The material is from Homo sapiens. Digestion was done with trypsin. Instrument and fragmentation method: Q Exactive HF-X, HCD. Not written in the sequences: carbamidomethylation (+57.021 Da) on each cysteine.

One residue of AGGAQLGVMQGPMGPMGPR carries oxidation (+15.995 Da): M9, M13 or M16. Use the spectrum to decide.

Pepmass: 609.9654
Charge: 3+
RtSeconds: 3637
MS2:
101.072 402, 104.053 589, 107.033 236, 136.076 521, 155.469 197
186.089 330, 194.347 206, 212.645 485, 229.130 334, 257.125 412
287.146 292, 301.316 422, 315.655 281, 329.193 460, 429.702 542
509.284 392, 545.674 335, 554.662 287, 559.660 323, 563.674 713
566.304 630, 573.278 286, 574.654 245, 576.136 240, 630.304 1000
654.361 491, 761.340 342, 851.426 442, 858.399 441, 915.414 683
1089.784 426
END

Judged by y5++ at 287.146, y5 at 573.278 and y6 at 630.304, the fit is to M16 and not to M13. Evidence: y8++ at 429.702, y6 at 630.304 and y9 at 915.414. Fits M16. Does not fit M9. The peptide is AGGAQLGVMQGPMGPM[Oxidation]GPR, with the modification on M16.

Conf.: high
Peak labels: 101.072 a2, 104.053 imm M, 186.089 b3, 229.130 a4, 257.125 b4, 287.146 y5++, 315.655 y6++, 329.193 y3, 429.702 y8++, 509.284 y5-CH4SO, 566.304 y6-CH4SO, 573.278 y5, 630.304 y6, 654.361 b8, 761.340 y7, 851.426 y9-CH4SO, 858.399 y8, 915.414 y9